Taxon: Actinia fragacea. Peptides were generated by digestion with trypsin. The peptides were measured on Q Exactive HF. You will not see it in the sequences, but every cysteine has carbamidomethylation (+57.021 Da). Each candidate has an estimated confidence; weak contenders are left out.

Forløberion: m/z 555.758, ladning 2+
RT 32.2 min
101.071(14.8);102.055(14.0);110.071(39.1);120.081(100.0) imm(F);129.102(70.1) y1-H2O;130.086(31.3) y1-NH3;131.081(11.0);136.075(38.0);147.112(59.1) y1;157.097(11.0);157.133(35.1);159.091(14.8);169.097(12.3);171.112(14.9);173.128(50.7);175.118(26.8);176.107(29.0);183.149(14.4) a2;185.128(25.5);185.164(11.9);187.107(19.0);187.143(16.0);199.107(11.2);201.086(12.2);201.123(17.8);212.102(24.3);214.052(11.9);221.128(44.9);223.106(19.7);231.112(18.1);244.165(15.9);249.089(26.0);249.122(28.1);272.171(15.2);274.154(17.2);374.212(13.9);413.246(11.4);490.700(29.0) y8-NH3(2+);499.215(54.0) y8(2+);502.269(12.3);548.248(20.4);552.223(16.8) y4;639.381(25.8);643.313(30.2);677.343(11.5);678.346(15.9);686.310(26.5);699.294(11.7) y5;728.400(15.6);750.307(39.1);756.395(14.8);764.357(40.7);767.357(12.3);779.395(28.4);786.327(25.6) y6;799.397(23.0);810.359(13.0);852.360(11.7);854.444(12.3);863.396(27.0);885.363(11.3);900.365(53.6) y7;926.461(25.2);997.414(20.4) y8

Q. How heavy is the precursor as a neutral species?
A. Neutral mass = 2 × (m/z − 1.00728) = 1109.501 Da.

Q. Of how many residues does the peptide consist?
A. Its length is 9 residues.

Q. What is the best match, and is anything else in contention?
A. IPNSFCNMK
Assignment confidence: confident, 99%